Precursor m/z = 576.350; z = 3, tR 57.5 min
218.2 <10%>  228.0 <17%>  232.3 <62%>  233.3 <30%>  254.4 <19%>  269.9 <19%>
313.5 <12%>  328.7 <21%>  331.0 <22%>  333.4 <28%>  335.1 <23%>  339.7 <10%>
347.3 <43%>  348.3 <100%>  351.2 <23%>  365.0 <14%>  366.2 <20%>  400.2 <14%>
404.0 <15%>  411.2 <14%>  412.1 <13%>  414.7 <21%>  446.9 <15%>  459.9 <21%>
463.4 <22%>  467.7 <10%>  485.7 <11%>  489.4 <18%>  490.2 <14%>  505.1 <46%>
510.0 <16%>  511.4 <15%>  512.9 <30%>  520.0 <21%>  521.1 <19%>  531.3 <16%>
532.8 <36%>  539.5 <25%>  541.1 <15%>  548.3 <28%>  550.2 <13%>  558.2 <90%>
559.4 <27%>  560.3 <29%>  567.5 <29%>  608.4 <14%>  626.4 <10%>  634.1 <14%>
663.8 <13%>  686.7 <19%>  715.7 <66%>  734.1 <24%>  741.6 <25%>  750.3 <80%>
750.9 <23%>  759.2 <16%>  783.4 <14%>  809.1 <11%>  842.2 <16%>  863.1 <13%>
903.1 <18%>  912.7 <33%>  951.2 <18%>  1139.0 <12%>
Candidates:
* NITLALSQEALSLIIK - 0.90
PTMs: none | Calculated monoisotopic mass: 1726.0240 Da | Share of listed intensity explained: 8% | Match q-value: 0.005 | Precursor neutral mass: 1726.028 Da | Order taken from the database: N1-I2, T3-L6, S7-A10, L11-K16
Annotated peaks: 750.3 is y14 2+ | 686.7 is y6 | 228.0 is b2 | 626.4 is b6

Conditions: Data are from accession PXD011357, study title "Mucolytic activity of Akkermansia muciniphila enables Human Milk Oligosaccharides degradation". Species of origin: Akkermansia muciniphila ATCC BAA-835. Sample conditions: strain: Muc T (ATCC BAA-835); material: cells; genotype: wild type; medium: basal medium with 0.5% purified mucin; time: 15 h. Cleaved with trypsin. Instrument used: LTQ Orbitrap. Fragmentation used: CID. The fragment scans are low resolution (about ±0.5 m/z).